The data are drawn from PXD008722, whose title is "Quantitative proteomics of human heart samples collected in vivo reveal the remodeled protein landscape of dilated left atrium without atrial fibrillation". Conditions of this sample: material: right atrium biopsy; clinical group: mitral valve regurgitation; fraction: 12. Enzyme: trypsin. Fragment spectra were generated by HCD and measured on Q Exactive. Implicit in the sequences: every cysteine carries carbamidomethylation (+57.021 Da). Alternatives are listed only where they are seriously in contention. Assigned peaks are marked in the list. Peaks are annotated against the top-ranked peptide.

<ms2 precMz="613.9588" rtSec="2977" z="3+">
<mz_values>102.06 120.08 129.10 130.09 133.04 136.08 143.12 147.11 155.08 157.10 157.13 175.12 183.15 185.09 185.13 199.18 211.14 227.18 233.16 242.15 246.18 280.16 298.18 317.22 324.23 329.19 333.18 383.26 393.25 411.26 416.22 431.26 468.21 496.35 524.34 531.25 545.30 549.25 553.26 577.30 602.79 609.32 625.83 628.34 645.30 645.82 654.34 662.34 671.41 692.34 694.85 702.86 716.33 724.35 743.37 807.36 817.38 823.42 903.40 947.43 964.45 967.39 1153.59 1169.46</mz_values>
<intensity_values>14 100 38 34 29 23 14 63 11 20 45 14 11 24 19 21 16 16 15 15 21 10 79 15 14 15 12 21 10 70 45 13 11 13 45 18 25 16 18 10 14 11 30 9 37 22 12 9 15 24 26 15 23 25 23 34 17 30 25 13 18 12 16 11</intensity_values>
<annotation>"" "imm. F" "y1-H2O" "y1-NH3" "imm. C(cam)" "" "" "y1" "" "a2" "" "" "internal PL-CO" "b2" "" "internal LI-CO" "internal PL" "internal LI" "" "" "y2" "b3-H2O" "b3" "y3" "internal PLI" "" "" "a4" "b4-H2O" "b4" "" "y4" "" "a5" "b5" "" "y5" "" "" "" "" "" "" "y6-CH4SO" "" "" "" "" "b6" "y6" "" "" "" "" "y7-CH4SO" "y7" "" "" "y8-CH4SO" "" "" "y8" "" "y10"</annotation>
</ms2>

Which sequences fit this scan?
- SPLIIFSDCDM[Oxidation]NNAVK | 99%

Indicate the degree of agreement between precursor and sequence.
The theoretical value, m/z 613.9587, yields a relative error of +0.2 ppm.

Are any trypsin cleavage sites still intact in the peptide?
No site was missed.

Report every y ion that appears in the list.
y1, y2, y3, y4, y5, y6, y7, y8 and y10.